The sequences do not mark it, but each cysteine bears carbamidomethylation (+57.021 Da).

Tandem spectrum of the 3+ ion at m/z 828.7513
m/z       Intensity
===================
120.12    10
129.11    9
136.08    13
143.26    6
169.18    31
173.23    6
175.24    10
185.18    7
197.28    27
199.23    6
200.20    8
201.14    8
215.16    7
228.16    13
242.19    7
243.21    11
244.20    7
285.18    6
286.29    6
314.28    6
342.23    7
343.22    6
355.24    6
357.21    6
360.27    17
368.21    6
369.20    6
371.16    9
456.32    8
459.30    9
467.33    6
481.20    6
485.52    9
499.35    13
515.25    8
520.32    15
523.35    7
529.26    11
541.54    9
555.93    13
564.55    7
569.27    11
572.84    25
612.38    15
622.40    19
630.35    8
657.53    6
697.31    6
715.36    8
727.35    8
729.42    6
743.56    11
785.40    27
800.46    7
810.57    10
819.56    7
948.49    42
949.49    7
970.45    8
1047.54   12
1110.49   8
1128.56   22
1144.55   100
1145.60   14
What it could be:
  (ac)-AEQQLDKDSAIVPVYYYVNAR [highly likely, 85%]
Formula: C112H170N28O36
Error: -0.5 ppm
Intensity explained: 57%
Bond coverage: 16 of 20
Measured neutral mass: 2483.232 Da
Residues whose order the peaks leave open: A1-E2, K7-D8, I11-V12, N19-A20
Labelled peaks: y1 (175.24), y3 (360.27), y4 (459.30), y5 (622.40), y6 (785.40), y7 (948.49), y8 (1047.54), y9 (1144.55), y9^2+ (572.84), b2 (243.21), b3 (371.16), b4 (499.35), b5 (612.38), b6 (727.35), b8 (970.45), b9^2+ (529.26), b10 (1128.56), y2-18 (228.16), y3-18 (342.23), b4-18 (481.20), b10-18^2+ (555.93), a2 (215.16), Imm-Y (136.08), y7 13C (949.49), y9 13C (1145.60)

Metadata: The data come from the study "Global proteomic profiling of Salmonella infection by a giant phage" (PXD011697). Material from Salmonella phage SPN3US was analysed. The sample: material: cells; medium: M9CA medium with glucose. Proteins were subjected to digestion with trypsin. The data come from Orbitrap Fusion Lumos. Fragments were measured at unit resolution, so match them within 0.5 m/z.